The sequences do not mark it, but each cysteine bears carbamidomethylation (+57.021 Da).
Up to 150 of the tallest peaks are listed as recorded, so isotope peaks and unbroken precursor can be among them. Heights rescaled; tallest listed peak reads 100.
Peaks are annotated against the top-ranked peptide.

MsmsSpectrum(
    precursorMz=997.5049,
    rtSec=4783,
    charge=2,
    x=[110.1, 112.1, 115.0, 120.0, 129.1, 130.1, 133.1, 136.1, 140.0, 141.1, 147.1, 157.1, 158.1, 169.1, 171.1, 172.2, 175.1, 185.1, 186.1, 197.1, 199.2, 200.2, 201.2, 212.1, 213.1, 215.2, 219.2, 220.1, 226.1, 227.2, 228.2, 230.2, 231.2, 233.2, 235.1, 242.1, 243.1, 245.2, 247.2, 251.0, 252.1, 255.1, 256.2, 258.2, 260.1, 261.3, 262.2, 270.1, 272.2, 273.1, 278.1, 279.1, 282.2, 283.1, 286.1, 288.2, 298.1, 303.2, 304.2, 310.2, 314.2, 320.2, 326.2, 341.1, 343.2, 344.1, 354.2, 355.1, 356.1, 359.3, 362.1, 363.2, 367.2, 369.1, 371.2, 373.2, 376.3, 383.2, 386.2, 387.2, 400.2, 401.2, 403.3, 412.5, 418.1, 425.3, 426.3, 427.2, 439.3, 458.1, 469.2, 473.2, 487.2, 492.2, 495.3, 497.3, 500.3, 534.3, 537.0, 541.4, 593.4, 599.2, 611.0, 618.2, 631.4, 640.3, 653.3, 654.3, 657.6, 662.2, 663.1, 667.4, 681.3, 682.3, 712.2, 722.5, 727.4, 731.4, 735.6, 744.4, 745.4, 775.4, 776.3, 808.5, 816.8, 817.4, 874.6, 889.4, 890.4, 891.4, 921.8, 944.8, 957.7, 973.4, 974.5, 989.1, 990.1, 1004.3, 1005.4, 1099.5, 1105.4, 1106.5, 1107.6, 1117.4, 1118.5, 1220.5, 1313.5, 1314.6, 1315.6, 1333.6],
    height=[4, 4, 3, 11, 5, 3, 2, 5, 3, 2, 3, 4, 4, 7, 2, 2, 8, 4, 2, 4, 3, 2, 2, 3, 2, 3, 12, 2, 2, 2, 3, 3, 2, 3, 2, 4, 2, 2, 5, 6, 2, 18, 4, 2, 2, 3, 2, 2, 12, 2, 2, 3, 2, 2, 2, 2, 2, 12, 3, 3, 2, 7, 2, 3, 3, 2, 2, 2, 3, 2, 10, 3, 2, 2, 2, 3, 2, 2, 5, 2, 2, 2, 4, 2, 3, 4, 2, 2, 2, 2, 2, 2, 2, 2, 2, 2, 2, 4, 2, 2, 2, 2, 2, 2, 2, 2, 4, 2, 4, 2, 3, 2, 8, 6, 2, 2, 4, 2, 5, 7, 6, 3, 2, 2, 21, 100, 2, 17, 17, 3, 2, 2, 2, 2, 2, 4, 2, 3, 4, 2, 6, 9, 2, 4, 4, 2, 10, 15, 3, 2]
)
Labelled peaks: {"175.1": "y1", "272.2": "y2", "403.3": "y3", "534.3": "y4", "662.2": "y5", "775.4": "y6", "889.4": "y7", "1313.5": "y11", "817.4": "y13++", "247.2": "b2", "362.1": "b3", "681.3": "b5", "1105.4": "b9", "157.1": "y1-H2O", "255.1": "y2-NH3", "386.2": "y3-NH3", "1314.6": "b11-H2O", "219.2": "a2", "497.3": "a4", "653.3": "a5", "136.1": "Y immonium", "363.2": "b3 isotope"}
Candidate peptides:
- FVDYRPVLDNLQMMPR (confidence 99%)
Modifications: none
Monoisotopic mass: 1992.9914 Da
Mass error: +1.9 ppm
Bond coverage: 10 of 15
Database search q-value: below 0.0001
From protein: Lipoprotein (SPN3US_0159, G5DEQ2)
Residues: 49-64
Neutral mass: 1992.995 Da

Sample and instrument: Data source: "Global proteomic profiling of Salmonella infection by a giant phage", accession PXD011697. Origin (species): Salmonella phage SPN3US. The sample: material: cells; medium: M9CA medium with glucose. Cleaved with trypsin. Instrument for these spectra: Orbitrap Fusion Lumos. MS2 resolution: low (0.5 m/z tolerance).